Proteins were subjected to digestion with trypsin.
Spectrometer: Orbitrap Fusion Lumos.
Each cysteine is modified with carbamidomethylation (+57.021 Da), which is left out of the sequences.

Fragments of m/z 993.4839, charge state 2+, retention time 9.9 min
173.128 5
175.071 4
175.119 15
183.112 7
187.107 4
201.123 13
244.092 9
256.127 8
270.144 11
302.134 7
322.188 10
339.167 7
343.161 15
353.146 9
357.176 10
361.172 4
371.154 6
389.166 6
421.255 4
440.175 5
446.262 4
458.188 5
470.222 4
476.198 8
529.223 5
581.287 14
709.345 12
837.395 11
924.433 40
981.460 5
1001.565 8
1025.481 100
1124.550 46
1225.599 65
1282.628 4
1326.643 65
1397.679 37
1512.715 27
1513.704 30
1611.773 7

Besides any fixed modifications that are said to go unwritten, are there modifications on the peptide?
No, nothing to report.

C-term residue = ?
Arginine, R.

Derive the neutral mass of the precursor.
It is 1984.953 Da, since (m/z − 1.00728) × 2 gives that value.

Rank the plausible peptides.
ISSSVDATTVTSQQCVFR
Certainty: very strong, 99%
Next best: none in contention

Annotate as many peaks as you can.
a2 at 173.128, int. SS at 175.071, y1 at 175.119, b2-H2O at 183.112, int. SV at 187.107, b2 at 201.123, b3-H2O at 270.144, int. SVD at 302.134, y2 at 322.188, b4-H2O at 357.176, int. SSSV at 361.172, int. SSVD at 389.166, y3 at 421.255, y4 at 581.287, y5 at 709.345, y6 at 837.395, y7 at 924.433, y8 at 1025.481, y9 at 1124.550, y10 at 1225.599, y11 at 1326.643, y12 at 1397.679, y13 at 1512.715, y14 at 1611.773

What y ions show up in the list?
y1, y2, y3, y4, y5, y6, y7, y8, y9, y10, y11, y12, y13 and y14.

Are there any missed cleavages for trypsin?
Missed cleavages: none.

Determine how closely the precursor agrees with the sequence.
m/z calculated: 993.4835. Resulting error: +0.4 ppm.

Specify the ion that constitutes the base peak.
The identity of the m/z 1025.481 peak is y8: the last 8 residues (TSQQCVFR), charge 1+.